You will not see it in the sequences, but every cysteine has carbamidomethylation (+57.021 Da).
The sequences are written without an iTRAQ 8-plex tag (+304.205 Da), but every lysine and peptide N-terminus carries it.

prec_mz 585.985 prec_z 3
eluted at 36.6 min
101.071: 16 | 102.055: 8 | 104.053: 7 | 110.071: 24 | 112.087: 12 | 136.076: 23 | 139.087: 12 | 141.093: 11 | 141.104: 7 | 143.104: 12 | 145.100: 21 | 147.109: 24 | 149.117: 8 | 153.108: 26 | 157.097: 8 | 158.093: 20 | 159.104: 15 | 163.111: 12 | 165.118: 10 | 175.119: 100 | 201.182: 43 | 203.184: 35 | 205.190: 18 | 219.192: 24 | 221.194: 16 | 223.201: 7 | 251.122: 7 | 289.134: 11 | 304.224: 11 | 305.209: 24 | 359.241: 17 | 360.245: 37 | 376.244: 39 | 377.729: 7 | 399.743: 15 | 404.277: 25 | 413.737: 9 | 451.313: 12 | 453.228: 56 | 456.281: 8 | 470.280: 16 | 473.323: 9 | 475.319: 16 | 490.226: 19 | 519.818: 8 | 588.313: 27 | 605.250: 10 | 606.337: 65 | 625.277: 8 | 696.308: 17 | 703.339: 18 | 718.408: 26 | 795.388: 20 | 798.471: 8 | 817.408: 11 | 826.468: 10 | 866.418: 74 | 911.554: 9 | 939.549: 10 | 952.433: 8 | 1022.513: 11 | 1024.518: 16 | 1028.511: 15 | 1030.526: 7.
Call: RTTYLVLDEADR
Certainty: near certain
PTMs: only the fixed ones; Chemical formula: C69[13C]7H126N21[15N]O25; Share of listed intensity explained: 24%; Observed mass: 1754.933 Da
Annotated peaks: E immonium 102.055, R-NH3 immonium 112.087, Y immonium 136.076, y1-NH3 158.093, y1 175.119, cleaved tag 305.209, b4^2+ 413.737, b5^2+ 470.280, y4 490.226, b6^2+ 519.818, y5 605.250, a4 798.471, y7 817.408, b4 826.468, a5 911.554, b5 939.549

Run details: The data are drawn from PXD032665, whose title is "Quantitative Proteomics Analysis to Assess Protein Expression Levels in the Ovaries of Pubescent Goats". This one is from Capra hircus. Experimental condition: strain: Anhui white goat; material: ovary; itraq mix: prepubertal and pubertal ovaries. Digestion: trypsin. The instrument was Q Exactive HF.